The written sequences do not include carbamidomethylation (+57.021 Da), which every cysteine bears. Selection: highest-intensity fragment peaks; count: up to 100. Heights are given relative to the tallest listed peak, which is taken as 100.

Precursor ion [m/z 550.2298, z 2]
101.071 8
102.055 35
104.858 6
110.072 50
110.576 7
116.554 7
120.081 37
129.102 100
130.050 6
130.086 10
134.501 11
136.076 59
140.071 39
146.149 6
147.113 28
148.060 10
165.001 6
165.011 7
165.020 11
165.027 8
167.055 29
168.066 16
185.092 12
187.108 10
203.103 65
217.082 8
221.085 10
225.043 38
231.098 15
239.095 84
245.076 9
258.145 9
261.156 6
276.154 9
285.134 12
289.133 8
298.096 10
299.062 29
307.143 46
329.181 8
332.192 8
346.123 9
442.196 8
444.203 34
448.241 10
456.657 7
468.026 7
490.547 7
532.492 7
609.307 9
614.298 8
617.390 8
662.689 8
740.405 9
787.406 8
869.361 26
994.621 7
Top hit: TEDYFHCK (confidence 99%)
Modified residues: only the fixed ones | Formula: C48H66N12O16S | Matched intensity: 49% | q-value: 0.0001 | Protein match: Tudor domain-containing protein 7 (Tdrd7, Q8K1H1) | Species: Mus musculus | Measured neutral mass: 1098.445 Da
Annotation:
129.10,y1-H2O
203.10,a2
136.08,imm. Y
110.07,imm. H
307.14,y2
120.08,imm. F
102.06,imm. E
444.20,y3
147.11,y1
869.36,y6
231.10,b2
130.09,y1-NH3
346.12,b3
289.13,y2-H2O

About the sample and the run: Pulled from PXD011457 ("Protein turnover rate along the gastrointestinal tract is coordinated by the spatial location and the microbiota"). Organism(s): Mus musculus. Experimental condition: fraction: SAX fraction pH 3. Protein digestion was performed with trypsin. How were the ions fragmented? By HCD.